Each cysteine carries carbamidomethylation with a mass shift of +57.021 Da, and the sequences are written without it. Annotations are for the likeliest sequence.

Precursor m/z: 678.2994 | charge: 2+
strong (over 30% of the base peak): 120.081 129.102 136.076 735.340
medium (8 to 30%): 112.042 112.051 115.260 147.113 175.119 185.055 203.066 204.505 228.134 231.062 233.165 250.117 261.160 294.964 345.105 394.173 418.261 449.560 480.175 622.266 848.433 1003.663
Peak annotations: y1-H2O (129.102); immonium Y (136.076); y1 (147.113); a2 (203.066); internal LN (228.134); b2 (231.062); b3 (345.105); y3 (394.173); y5 (622.266); y6 (735.340); y7 (848.433)
Candidate: DDNYILNNCSK
P(correct): 99%
Monoisotopic mass: 1354.5823 Da; Bonds covered: 7 of 10; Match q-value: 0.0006; Precursor neutral mass: 1354.584 Da

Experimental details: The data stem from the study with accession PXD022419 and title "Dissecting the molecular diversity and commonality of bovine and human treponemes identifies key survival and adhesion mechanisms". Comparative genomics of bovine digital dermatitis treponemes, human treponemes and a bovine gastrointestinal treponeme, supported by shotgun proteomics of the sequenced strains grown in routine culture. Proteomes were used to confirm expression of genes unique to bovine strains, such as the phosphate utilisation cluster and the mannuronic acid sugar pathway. Sample conditions: organism: Treponema pedis; material: cell pellet. The protease used was trypsin. Recorded on Q Exactive.